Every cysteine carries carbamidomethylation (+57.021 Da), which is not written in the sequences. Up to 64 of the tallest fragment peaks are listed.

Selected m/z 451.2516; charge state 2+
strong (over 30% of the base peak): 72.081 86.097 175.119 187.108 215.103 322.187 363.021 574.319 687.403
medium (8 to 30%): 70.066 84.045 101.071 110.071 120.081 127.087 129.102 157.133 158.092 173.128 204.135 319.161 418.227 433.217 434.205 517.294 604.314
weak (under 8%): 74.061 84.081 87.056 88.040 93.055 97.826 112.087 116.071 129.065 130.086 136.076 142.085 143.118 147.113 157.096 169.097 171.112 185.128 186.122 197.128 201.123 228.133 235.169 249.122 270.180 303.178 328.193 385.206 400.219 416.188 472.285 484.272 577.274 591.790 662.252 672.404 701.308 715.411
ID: DVLGVVDGK
Est. probability: 99%
Next best: none close
PTMs: none
Monoisotopic mass: 900.4916 Da
Share of listed intensity explained: 56%
Cleavages seen: 7 of 8
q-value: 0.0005
Residues the ladder does not order: D1-V2
Interpreted peaks:
147.113  y1
204.135  y2
319.161  y3
418.227  y4
517.294  y5
574.319  y6
687.403  y7
215.103  b2
328.193  b3
385.206  b4
484.272  b5
129.102  y1-H2O
130.086  y1-NH3
186.122  y2-H2O
400.219  y4-H2O
88.040  a1
187.108  a2
143.118  int. LG-CO
157.096  int. GV
171.112  int. LG
270.180  int. VLG
72.081  imm V
84.081  imm K-NH3
86.097  imm L/I

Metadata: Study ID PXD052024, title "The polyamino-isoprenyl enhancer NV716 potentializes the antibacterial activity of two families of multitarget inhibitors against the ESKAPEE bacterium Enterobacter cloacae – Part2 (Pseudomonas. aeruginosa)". Derived from Pseudomonas aeruginosa BWHPSA046. Experimental condition: strain: PAO1; material: total cell lysate; extract: streptavidin enrichment of desthiobiotin-clicked proteins. Digest: trypsin. Recorded on Q Exactive Plus. Where isotope peaks gave a fragment's charge, it was converted to its singly charged m/z.